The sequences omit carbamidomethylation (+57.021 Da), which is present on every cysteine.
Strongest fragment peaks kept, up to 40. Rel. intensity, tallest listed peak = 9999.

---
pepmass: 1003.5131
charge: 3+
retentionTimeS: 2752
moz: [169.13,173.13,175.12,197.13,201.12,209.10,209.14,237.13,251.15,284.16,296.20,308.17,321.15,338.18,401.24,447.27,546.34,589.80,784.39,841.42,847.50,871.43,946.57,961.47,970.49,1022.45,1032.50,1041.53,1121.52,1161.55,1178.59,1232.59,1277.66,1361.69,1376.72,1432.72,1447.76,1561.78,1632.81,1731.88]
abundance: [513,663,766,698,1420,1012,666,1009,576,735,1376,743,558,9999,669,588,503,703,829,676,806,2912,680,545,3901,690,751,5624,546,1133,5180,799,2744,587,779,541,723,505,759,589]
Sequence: VTLSPVLHVNADDAEAVVHAVSFALDYR [99%]
Molecular formula: C135H210N36O42 | Mass error: -7.6 ppm | Explained intensity: 93% | Cleavages seen: 16 of 27 | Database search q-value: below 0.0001 | Observed mass: 3007.517 Da
Fragment matches: 169.13 internal PV-CO, 173.13 a2, 175.12 y1, 197.13 internal PV, 201.12 b2, 209.10 internal HA, 209.14 internal HV-CO, 237.13 internal HV, 251.15 internal LH, 284.16 internal SPV, 296.20 b3-H2O, 308.17 internal VHA, 321.15 y2-NH3, 338.18 y2, 401.24 b4, 447.27 internal PVLH, 546.34 internal PVLHV, 589.80 y10++, 784.39 y6, 847.50 b8, 871.43 y7, 946.57 b9, 970.49 y8, 1041.53 y9, 1161.55 y10-NH3, 1178.59 y10, 1277.66 y11, 1361.69 b13, 1376.72 y12, 1432.72 b14, 1447.76 y13, 1561.78 b15, 1632.81 b16, 1731.88 b17

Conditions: Biological source: Flavobacterium johnsoniae UW101. Experimental condition: strain: UW101; material: soluble fraction; extract: SDS-PAGE gel bands, trypsin digest. The protein sample was treated with trypsin for digestion. These spectra were measured on Orbitrap Fusion Lumos.